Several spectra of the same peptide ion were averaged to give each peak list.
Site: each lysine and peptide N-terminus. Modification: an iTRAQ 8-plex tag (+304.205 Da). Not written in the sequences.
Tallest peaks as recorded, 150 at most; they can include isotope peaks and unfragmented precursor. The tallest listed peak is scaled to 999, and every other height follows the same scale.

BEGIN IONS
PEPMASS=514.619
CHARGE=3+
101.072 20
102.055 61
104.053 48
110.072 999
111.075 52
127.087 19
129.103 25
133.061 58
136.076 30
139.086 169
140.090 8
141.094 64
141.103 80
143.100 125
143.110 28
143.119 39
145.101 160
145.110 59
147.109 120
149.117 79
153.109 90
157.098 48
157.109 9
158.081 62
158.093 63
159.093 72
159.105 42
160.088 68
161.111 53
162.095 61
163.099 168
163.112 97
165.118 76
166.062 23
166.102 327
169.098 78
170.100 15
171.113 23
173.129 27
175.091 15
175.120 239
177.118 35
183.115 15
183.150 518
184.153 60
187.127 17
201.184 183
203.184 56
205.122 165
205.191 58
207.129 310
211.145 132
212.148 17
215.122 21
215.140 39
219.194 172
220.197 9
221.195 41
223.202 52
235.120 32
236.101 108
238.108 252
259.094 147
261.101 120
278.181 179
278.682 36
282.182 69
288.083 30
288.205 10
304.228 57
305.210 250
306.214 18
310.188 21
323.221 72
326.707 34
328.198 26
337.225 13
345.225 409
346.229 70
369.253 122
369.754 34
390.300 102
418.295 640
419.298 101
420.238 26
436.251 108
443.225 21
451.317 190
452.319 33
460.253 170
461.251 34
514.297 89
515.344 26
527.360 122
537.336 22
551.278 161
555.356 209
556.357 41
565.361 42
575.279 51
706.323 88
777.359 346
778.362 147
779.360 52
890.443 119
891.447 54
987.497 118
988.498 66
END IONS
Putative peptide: IHPIAMDDGLR
Reliability: 0.99
Formula: C60[13C]7H112N19[15N]O19S | Calculated mass: 1540.8339 Da | Stretches of unproven order: none
Matched peaks:
- 175.120: y1
- 288.205: y2
- 345.225: y3
- 460.253: y4
- 575.279: y5
- 706.323: y6
- 777.359: y7
- 890.443: y8
- 987.497: y9
- 418.295: b1
- 555.356: b2
- 278.181: b2 2+
- 326.707: b3 2+
- 157.109: y1-H2O
- 158.093: y1-NH3
- 328.198: y3-NH3
- 443.225: y4-NH3
- 390.300: a1
- 527.360: a2
- 282.182: PIA internal
- 288.083: DDG internal
- 104.053: imm M
- 110.072: imm H
- 305.210: whole tag
- 111.075: imm H 13C
- 278.682: b2 2+ 13C
- 306.214: whole tag 13C
- 346.229: y3 13C
- 419.298: b1 13C
- 461.251: y4 13C
- 556.357: b2 13C
- 778.362: y7 13C
- 779.360: y7 13C2
- 891.447: y8 13C
- 988.498: y9 13C

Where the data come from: The specimen is from Escherichia coli. Fragmentation mode: HCD.